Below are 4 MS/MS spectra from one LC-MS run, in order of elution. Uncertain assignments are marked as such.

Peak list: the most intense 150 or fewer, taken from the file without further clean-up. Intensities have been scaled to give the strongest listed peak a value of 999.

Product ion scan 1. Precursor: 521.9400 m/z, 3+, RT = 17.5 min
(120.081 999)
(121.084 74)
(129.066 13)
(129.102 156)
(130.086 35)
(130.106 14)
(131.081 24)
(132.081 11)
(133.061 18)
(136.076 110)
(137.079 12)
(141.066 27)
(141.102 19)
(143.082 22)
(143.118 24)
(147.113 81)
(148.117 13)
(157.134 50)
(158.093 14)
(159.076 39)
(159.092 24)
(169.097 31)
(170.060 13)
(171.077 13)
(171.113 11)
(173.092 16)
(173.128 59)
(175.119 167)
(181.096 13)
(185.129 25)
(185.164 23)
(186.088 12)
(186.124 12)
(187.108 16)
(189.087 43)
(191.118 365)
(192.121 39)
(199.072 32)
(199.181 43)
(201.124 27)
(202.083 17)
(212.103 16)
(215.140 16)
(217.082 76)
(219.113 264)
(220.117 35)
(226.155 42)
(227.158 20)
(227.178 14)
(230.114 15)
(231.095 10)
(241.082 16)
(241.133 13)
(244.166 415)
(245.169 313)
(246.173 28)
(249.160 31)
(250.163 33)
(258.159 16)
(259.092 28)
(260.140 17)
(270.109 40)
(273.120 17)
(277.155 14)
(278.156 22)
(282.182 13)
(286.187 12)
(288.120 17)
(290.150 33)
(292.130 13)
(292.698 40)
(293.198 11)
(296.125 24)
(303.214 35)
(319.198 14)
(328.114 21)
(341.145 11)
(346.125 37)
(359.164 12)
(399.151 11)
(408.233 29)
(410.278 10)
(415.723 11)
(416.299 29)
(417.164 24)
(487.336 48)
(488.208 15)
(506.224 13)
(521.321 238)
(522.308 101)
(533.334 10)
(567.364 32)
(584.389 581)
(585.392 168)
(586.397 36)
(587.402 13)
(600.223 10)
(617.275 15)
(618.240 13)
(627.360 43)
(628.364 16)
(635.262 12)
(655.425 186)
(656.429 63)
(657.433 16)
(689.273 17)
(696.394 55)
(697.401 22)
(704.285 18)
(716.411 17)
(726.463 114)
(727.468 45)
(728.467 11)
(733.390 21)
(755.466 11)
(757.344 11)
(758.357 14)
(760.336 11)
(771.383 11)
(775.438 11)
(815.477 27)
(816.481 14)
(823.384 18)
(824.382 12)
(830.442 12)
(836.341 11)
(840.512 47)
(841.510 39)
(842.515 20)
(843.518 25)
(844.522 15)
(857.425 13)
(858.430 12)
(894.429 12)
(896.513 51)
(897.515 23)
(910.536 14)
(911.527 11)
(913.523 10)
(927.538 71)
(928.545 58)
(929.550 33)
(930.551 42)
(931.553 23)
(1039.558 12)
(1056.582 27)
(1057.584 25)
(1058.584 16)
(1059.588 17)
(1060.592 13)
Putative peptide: FAASEESNAAPALKR via the M+2 peak
Chance of being right: 0.99
Other possibilities: none found
PTMs: none
Formula: C67H108N20O23
Precursor neutral mass: 1562.798 Da (M+2 peak)
Peak labels:
y1+: 175.12
y2+: 303.21
y3+: 416.30
y4+: 487.34
y5+: 584.39
y5++: 292.70
y6+: 655.43
y7+: 726.46
y8+: 840.51
y9+: 927.54
y10+: 1056.58
b2+: 219.11
b3+: 290.15
b5+: 506.22
b6+: 635.26
b8+: 836.34
y1-NH3+: 158.09
y2-NH3+: 286.19
y5-NH3+: 567.36
y10-NH3+: 1039.56
b7-H2O+: 704.29
a2+: 191.12
internal AS-CO: 131.08
internal AS-H2O: 141.07
internal AP-CO: 141.10
internal AA: 143.08
internal AL-CO: 157.13
internal AS: 159.08
internal AP: 169.10
internal AL: 185.13
internal NA: 186.09
internal SE-CO: 189.09
internal SE-H2O: 199.07
internal SN: 202.08
internal AAS-H2O: 212.10
internal SE: 217.08
internal AAS: 230.11
internal EE-H2O: 241.08
internal EE: 259.09
internal ASE-H2O: 270.11
internal SNA: 273.12
internal PAL: 282.18
internal ASE: 288.12
internal SEE-H2O: 328.11
internal SEE: 346.13
internal PALK: 410.28
internal ASEE: 417.16
imm. F: 120.08
imm. F 13C: 121.08
a2+ 13C: 192.12
b2+ 13C: 220.12
y5++ 13C: 293.20
y5+ 13C: 585.39
y5+ 13C2: 586.40
y5+ 13C3: 587.40
y6+ 13C: 656.43
y6+ 13C2: 657.43
y7+ 13C: 727.47
y7+ 13C2: 728.47
y8+ 13C: 841.51
y8+ 13C2: 842.52
y9+ 13C: 928.55
y9+ 13C2: 929.55
y10+ 13C: 1057.58
y10+ 13C2: 1058.58
y10+ 13C3: 1059.59

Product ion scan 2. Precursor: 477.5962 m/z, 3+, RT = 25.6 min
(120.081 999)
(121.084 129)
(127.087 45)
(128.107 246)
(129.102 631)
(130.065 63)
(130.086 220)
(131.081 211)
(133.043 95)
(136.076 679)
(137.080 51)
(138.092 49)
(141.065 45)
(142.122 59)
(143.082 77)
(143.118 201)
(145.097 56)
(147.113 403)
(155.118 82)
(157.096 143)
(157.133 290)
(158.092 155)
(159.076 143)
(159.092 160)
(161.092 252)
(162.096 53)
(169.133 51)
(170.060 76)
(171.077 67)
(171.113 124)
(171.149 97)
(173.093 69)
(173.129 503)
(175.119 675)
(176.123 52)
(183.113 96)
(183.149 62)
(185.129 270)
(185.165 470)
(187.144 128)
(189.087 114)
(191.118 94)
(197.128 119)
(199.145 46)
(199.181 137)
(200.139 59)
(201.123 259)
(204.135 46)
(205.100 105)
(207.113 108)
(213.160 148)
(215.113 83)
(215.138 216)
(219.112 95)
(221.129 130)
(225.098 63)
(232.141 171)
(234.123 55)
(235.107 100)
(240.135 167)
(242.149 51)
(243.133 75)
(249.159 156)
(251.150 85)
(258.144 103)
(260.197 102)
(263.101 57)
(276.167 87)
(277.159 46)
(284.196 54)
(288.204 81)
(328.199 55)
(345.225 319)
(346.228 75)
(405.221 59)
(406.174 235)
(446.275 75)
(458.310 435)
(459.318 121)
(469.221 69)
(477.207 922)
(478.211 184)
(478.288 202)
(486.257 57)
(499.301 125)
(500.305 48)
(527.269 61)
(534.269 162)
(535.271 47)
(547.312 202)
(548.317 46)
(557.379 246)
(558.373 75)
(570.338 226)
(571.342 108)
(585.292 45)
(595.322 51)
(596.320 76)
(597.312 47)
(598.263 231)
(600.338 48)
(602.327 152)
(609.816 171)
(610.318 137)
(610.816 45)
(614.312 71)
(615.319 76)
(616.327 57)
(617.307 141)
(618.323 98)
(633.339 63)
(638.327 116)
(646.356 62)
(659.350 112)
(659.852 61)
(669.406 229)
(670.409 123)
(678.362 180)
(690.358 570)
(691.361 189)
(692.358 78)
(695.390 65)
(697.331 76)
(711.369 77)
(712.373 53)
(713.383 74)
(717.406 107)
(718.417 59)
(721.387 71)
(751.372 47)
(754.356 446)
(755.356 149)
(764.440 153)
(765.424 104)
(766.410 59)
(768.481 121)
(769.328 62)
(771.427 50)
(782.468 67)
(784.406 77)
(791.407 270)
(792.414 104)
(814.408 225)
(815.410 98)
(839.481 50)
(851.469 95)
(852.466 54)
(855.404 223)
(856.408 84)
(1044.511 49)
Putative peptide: KLAEDGPC[Carbamidomethyl]VILGR via the M+3 peak
Chance of being right: 0.90
Other possibilities: none found
PTMs: carbamidomethylation on C8
Formula: C61H106N18O19S
Precursor neutral mass: 1429.767 Da (M+3 peak)
Peak labels:
y1+: 175.12
y2+: 232.14
y3+: 345.23
y4+: 458.31
y5+: 557.38
y6+: 717.41
b6+: 614.31
b7+: 711.37
y1-NH3+: 158.09
y2-NH3+: 215.11
y3-NH3+: 328.20
y11-NH3++: 585.29
b12-H2O++: 618.32
imm. C(cam): 133.04
y1+ 13C: 176.12
y3+ 13C: 346.23
y4+ 13C: 459.32
b6+ 13C: 615.32
b6+ 13C2: 616.33
b7+ 13C: 712.37
b7+ 13C2: 713.38

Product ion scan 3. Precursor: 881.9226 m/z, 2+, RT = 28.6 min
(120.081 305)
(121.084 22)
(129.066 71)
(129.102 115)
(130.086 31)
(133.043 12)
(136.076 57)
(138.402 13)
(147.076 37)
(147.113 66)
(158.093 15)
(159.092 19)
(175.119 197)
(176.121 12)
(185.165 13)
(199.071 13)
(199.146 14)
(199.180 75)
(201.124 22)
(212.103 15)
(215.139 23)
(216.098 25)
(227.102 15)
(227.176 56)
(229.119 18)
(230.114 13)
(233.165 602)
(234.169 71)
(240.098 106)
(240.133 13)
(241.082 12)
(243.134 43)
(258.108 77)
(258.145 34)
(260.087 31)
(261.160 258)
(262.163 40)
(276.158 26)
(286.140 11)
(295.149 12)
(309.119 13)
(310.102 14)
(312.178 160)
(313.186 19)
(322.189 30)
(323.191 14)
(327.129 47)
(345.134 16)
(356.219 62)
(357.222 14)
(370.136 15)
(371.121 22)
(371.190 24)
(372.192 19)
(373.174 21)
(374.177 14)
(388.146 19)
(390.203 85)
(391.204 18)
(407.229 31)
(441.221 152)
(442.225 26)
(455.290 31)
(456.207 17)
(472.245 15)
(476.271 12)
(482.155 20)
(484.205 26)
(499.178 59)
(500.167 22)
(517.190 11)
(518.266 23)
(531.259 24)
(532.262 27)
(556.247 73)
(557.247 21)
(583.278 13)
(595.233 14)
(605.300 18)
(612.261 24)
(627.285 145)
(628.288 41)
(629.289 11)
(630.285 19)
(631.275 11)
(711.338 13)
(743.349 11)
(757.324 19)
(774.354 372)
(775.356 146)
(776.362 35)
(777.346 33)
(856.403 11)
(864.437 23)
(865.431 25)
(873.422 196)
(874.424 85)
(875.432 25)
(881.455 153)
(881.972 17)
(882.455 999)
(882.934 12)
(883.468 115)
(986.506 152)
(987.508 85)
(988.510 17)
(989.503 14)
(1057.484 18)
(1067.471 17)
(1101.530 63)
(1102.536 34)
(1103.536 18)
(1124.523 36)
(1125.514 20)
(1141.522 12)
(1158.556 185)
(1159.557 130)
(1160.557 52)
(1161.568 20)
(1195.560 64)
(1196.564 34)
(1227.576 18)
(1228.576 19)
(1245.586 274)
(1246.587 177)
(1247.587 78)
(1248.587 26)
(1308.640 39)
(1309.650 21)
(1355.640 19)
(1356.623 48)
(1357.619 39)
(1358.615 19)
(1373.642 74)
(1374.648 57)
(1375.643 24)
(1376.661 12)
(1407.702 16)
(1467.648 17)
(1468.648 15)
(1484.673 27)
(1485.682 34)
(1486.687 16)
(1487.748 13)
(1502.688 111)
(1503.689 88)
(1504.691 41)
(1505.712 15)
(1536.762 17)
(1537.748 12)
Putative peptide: none found
Precursor neutral mass: 1761.831 Da

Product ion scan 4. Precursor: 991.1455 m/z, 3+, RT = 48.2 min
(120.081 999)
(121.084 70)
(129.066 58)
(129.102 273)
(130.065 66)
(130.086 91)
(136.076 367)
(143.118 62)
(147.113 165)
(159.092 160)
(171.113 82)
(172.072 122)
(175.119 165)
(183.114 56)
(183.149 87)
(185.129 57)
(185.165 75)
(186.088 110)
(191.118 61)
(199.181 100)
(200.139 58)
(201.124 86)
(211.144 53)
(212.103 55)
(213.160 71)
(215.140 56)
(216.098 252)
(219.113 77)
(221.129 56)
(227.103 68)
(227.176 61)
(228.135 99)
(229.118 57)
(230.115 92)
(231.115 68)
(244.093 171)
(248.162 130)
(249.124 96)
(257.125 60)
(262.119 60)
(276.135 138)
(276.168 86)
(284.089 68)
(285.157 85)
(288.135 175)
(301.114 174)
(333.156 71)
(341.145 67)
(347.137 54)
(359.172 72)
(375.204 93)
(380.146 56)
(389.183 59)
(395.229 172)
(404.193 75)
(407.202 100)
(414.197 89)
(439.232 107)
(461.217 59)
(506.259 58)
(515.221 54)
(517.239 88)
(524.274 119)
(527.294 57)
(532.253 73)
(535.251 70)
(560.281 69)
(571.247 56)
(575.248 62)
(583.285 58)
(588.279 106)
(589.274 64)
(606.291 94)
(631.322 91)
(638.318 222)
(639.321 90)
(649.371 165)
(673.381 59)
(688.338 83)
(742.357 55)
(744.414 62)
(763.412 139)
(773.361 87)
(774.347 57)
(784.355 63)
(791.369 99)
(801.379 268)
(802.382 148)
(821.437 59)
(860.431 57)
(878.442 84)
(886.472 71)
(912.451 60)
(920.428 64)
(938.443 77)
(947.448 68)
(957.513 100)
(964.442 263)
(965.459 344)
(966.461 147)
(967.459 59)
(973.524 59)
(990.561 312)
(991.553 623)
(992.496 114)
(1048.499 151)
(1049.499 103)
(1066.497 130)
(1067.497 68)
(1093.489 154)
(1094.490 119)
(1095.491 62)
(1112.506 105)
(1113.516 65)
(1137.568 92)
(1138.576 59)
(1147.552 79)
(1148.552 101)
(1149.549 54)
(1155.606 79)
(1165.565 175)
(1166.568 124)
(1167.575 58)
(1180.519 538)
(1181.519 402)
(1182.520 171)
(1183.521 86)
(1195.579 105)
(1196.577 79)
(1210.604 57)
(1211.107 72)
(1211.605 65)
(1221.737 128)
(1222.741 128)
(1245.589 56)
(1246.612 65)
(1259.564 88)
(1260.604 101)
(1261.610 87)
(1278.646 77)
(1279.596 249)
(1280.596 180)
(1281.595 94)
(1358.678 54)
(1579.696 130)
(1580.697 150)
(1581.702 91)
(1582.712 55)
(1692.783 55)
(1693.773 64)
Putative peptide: GTFTQAGQFQVIIGNEVSEYYNEFTK via the M+1 peak
Chance of being right: 0.98
Other possibilities: none found
PTMs: none
Formula: C135H196N32O44
Precursor neutral mass: 2970.415 Da (M+1 peak)
Peak labels:
y1+: 147.11
y2+: 248.16
y3+: 395.23
y4+: 524.27
y5+: 638.32
y6+: 801.38
y7+: 964.44
y8+: 1093.49
y9+: 1180.52
y10+: 1279.60
y13+: 1579.70
y14+: 1692.78
b5+: 535.25
b6+: 606.29
b8+: 791.37
b9+: 938.44
b10+: 1066.50
b11+: 1165.57
b12+: 1278.65
y1-H2O+: 129.10
y1-NH3+: 130.09
y4-H2O+: 506.26
y6-NH3+: 784.36
b3-H2O+: 288.14
b4-H2O+: 389.18
b5-H2O+: 517.24
b6-H2O+: 588.28
b8-H2O+: 773.36
b8-NH3+: 774.35
b9-H2O+: 920.43
b10-H2O+: 1048.50
b11-H2O+: 1147.55
b11-NH3+: 1148.55
a11+: 1137.57
internal AG: 129.07
internal IG-CO: 143.12
internal IG: 171.11
internal GN: 172.07
internal VI-CO: 185.17
internal GQ: 186.09
internal II-CO: 199.18
internal QV-CO: 200.14
internal EV-CO: 201.12
internal TQ-H2O: 212.10
internal VI: 213.16
internal NE-CO: 216.10
internal TF-CO: 221.13
internal II: 227.18
internal QV: 228.14
internal EV: 229.12
internal TQ: 230.12
internal TF-H2O: 231.12
internal NE: 244.09
internal TF: 249.12
internal QAG: 257.13
internal QF: 276.14
internal IGN: 285.16
internal GNE: 301.11
internal GQF: 333.16
internal FQV: 375.20
internal SEY: 380.15
internal QFQ: 404.19
internal IGNE: 414.20
internal GQFQ: 461.22
imm. F: 120.08
imm. Y: 136.08
imm. F 13C: 121.08
y5+ 13C: 639.32
y6+ 13C: 802.38
b10-H2O+ 13C: 1049.50
b10+ 13C: 1067.50
y8+ 13C: 1094.49
y8+ 13C2: 1095.49
a11+ 13C: 1138.58
b11-NH3+ 13C: 1149.55
b11+ 13C: 1166.57
b11+ 13C2: 1167.58
y9+ 13C: 1181.52
y9+ 13C2: 1182.52
y9+ 13C3: 1183.52
y10+ 13C: 1280.60
y10+ 13C2: 1281.60
y13+ 13C: 1580.70
y13+ 13C2: 1581.70
y13+ 13C3: 1582.71
y14+ 13C: 1693.77

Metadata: Enzyme used for proteolysis: trypsin. Note that the data were acquired on Q Exactive HF with HCD fragmentation.